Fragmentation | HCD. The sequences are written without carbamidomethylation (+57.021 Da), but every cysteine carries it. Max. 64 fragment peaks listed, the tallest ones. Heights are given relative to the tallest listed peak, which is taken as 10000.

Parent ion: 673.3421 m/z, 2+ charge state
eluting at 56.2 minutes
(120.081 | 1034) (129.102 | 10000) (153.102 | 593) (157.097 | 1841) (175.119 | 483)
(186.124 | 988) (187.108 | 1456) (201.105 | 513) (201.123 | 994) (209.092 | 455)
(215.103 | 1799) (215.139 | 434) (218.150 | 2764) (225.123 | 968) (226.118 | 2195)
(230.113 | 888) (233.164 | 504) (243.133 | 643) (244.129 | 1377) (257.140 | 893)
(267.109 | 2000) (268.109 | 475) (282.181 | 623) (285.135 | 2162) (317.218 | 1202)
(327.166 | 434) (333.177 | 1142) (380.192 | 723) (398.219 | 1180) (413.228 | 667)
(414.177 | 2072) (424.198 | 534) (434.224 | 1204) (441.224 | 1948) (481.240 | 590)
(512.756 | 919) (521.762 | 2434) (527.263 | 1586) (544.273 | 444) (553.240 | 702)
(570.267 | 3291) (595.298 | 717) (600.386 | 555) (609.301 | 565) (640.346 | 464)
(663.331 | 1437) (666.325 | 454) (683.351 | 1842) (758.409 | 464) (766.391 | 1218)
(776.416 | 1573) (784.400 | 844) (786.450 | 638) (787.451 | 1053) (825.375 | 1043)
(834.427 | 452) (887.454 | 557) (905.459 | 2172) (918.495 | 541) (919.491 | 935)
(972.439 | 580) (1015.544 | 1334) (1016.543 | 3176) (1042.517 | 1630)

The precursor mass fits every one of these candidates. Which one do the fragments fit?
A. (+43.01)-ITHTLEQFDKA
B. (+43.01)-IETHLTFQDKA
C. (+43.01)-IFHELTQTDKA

C. Per candidate, the matched b and y ions number 4 for A, 4 for B and 14 for C.

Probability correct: 99%
Ion assignments: {"120.081": "imm(F)", "129.102": "a1", "157.097": "b1", "201.123": "y2-NH3", "215.139": "LT internal", "218.150": "y2", "225.123": "EL-H2O internal", "230.113": "TQ internal", "243.133": "EL internal", "244.129": "DK internal", "257.140": "FH-CO internal", "267.109": "HE internal", "285.135": "FH internal", "333.177": "y3", "380.192": "HEL internal", "413.228": "a3", "414.177": "FHE internal", "434.224": "y4", "441.224": "b3", "481.240": "HELT internal", "512.756": "y9-H2O^2", "521.762": "y9^2", "527.263": "FHEL internal", "544.273": "y5-H2O", "570.267": "b4", "595.298": "y10^2", "663.331": "y6", "683.351": "b5", "758.409": "y7-H2O", "766.391": "b6-H2O", "776.416": "y7", "784.400": "b6", "887.454": "y8-H2O", "905.459": "y8", "1042.517": "y9"}